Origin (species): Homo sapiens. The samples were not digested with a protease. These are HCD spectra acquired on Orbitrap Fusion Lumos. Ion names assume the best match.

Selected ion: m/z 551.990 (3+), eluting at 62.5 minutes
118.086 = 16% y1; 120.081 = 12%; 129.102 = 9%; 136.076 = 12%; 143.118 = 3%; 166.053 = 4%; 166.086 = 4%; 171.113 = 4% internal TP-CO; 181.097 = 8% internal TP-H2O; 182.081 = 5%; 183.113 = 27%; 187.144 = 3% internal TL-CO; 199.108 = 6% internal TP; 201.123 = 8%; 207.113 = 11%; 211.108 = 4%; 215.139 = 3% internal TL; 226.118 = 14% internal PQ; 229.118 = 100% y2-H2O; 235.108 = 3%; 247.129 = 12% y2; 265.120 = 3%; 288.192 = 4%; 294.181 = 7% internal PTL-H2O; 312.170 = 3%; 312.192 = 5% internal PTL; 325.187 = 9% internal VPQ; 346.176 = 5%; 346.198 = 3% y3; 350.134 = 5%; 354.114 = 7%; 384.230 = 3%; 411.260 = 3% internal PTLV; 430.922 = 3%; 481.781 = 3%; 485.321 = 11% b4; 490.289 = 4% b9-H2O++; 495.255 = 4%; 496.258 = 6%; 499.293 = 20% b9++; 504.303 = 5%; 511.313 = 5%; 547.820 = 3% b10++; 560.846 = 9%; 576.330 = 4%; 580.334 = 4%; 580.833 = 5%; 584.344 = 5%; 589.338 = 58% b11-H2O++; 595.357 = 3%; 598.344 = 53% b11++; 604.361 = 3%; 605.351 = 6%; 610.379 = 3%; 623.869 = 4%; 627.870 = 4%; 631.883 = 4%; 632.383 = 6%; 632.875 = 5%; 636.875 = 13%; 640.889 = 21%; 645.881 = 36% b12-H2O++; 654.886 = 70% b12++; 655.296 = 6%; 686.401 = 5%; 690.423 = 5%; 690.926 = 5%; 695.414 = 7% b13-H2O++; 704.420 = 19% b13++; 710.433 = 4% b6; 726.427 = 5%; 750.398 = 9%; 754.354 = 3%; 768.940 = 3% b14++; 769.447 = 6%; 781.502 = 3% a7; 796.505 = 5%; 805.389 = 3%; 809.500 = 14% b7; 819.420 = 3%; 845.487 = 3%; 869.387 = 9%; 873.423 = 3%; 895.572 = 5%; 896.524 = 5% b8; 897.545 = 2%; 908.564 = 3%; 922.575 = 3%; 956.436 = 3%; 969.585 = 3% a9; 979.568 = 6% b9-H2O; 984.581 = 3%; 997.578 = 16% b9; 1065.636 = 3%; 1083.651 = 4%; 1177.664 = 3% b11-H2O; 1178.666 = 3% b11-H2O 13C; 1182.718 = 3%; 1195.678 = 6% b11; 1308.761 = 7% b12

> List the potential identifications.
TRKVPQVSTPTLVEV (99%)

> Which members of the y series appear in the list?
y1, y2 and y3.

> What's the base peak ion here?
The identity of the m/z 229.118 peak is y2-H2O: the last 2 residues (EV), charge 1+ after loss of water.

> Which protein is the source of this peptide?
Albumin (ALB, P02769, Bos taurus), residues 435 to 449.